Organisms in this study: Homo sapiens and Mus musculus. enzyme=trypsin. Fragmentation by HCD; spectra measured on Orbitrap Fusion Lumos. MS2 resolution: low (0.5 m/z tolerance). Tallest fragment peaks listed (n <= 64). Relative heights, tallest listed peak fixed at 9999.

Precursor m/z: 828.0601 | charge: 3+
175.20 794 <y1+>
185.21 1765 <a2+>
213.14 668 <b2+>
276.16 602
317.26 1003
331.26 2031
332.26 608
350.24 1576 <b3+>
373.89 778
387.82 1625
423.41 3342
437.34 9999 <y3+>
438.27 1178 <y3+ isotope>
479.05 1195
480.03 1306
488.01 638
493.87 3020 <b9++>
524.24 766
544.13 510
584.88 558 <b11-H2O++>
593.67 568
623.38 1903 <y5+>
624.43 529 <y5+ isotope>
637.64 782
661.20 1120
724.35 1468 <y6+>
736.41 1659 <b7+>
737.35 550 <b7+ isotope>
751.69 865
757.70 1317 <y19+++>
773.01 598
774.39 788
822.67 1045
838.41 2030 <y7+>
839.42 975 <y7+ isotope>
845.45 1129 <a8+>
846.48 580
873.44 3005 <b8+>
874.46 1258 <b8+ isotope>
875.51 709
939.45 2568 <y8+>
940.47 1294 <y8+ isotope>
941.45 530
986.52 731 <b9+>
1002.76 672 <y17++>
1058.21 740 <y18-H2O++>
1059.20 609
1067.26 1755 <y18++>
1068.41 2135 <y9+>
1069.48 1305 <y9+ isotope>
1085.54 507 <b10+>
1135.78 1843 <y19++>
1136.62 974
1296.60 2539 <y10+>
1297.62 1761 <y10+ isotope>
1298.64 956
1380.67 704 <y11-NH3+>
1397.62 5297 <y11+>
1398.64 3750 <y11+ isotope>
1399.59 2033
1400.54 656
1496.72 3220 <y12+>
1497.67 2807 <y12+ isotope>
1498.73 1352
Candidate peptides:
1) VLHEAEGHIVTC[Nethylmaleimide]ETNTGEVYR 99%
Mods: N-ethylmaleimide on C12 | Molecular formula: C106H164N30O37S | Mass error: -0.4 ppm | Intensity explained: 71% | Backbone bonds with an ion: 15 of 20 | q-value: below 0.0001 | Stretches of unproven order: V1-L2, A5-G7, G17-E18, V19-Y20